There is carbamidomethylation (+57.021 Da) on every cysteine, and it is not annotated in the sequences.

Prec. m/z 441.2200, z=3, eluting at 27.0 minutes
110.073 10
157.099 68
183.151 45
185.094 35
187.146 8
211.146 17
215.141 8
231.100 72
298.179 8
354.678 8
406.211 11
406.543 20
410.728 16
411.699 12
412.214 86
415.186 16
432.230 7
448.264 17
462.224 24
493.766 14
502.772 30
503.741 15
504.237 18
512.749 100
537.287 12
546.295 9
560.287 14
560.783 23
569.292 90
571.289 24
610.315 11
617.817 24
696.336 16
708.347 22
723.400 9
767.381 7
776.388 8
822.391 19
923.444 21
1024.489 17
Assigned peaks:
231.10 → y2 +PD
415.19 → y4 +PS
571.29 → y5 +R
708.35 → y6 +H
354.68 → y6^2
822.39 → y7 +N
411.70 → y7^2
923.44 → y8 +T
462.22 → y8^2
1024.49 → y9 +T
512.75 → y9^2
569.29 → y10^2 +I
617.82 → y11^2 +P
412.21 → y11^3
185.09 → b2 +SP
298.18 → b3 +I
502.77 → b9^2
503.74 → y9-18^2
504.24 → y9-17^2
560.29 → y10-18^2
560.78 → y10-17^2
493.77 → b9-18^2
537.29 → b10-18^2
157.10 → a2
183.15 → int PI-28
187.15 → int IT-28
211.15 → int PI
215.14 → int IT
110.07 → imm(H)
Sequence: SPITTNHRPSPD, probability 90%
Molecular formula: C55H88N18O20 | Backbone bonds with an ion: 10 of 11 | From protein: Transcription factor ETV6 (ETV6, P41212) | Location: 184-195 | Taxon: Homo sapiens

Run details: Source species: Homo sapiens. MS2 fragmentation method: HCD.